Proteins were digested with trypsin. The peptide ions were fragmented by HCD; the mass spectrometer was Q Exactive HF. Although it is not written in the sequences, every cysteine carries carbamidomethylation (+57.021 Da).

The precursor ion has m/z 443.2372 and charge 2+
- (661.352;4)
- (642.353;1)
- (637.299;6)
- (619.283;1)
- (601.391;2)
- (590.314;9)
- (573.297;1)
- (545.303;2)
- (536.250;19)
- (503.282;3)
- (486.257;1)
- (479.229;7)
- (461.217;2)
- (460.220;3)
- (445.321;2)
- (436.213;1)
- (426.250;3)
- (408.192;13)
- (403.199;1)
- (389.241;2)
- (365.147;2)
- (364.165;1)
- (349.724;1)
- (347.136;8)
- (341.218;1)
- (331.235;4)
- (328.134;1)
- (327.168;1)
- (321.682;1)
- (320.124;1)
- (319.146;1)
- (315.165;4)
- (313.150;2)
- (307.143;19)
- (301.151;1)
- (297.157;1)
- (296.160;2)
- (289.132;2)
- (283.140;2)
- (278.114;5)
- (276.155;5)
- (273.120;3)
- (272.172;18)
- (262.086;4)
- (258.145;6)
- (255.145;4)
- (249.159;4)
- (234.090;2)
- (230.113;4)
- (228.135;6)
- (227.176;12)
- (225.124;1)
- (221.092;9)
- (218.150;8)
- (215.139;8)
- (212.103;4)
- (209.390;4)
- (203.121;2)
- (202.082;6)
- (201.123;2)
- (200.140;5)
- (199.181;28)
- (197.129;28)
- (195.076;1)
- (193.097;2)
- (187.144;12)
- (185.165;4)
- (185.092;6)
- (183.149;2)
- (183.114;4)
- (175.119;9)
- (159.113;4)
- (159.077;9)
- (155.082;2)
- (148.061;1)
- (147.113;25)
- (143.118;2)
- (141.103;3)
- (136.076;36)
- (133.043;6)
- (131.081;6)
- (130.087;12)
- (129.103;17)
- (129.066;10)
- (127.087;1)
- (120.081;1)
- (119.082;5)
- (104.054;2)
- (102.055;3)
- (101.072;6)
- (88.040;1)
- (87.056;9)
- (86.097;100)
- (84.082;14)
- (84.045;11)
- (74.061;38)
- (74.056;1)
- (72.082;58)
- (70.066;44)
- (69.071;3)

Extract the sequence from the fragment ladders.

A neutral mass of 884.460 Da follows from the precursor at m/z 443.2372 with charge 2+.

y series | from C-terminus | start H2O + H+ (19.018):
y1 147.113: +128.095 = K
y2 276.155: +129.042 = E
y3 389.241: +113.086 = L/I
y4 503.282: +114.041 = N
y5 590.314: +87.032 = S
y6 661.352: +71.038 = A
Taking the last y ion from MH+ leaves 224.12 = an unassigned stretch

Reading the b ions from the N-terminus, with a proton (1.007) as the start:
b? 225.124: +224.117 = an unassigned stretch
b? 296.160: +71.036 = A

The steps fix {224.117}ASNLEK, where a mass stands for residues that they leave open. Any L could be I.

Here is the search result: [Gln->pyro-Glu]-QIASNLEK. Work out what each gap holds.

224.117: [Gln->pyro-Glu]-QI, 224.116 by calculation
The peptide's calculated mass is 884.460 Da.

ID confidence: very high, 99%
Peak identities: a1+ at 84.045, imm K-NH3 at 84.082, imm L/I at 86.097, imm N at 87.056, imm Q at 101.072, imm E at 102.055, y1-H2O+ at 129.103, y1-NH3+ at 130.087, y1+ at 147.113, a2+ at 197.129, b2+ at 225.124, y2-H2O+ at 258.145, int ASN at 273.120, y2+ at 276.155, b3+ at 296.160, int SNL-H2O at 297.157, int SNL at 315.165, y3+ at 389.241, b5-H2O+ at 479.229, y4-NH3+ at 486.257, y4+ at 503.282, y5+ at 590.314, y6+ at 661.352